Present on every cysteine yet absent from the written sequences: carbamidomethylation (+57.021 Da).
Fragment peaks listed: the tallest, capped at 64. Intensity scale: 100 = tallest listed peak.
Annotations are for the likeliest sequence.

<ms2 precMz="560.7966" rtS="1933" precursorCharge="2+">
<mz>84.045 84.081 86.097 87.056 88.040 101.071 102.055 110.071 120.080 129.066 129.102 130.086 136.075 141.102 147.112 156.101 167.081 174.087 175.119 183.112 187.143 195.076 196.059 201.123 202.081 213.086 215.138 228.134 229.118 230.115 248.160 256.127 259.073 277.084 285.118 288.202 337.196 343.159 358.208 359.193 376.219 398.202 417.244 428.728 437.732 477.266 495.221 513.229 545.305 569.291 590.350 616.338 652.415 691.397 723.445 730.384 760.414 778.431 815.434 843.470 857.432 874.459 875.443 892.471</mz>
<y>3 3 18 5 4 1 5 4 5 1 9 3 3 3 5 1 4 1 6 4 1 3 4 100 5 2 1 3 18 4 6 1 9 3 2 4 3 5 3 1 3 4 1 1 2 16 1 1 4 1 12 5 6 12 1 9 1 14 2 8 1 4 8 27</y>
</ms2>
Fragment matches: Q-NH3 immonium 84.045; K-NH3 immonium 84.081; L/I immonium 86.097; N immonium 87.056; a1 88.040; Q immonium 101.071; y1-H2O 129.102; y1-NH3 130.086; y1 147.112; internal NS-CO 174.087; internal TI-CO 187.143; a2 201.123; internal NS 202.081; internal TI 215.138; internal IN 228.134; b2 229.118; internal TQ 230.115; y2 248.160; y6-H2O++ 337.196; b3 343.159; y3-H2O 358.208; y3-NH3 359.193; y3 376.219; y8-H2O++ 437.732; y4 477.266; b5-H2O 513.229; y5 590.350; y6 691.397; y7-H2O 760.414; y7 778.431; y8-H2O 874.459; y8-NH3 875.443; y8 892.471
Candidates:
#1 DINSTITQTK | firm, 99%
Modified residues: none; Chemical formula: C46H81N13O19; Theoretical neutral mass: 1119.5772 Da; Precursor error: +1.3 ppm; Backbone bonds with an ion: 8 of 9; Taxon: Nasonia vitripennis; Measured neutral mass: 1119.579 Da

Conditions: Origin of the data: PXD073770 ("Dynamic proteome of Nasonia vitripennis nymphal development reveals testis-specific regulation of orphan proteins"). Organism(s): Nasonia vitripennis. Peptides were produced with trypsin as the protease. Measurements were performed with Q Exactive HF as the instrument.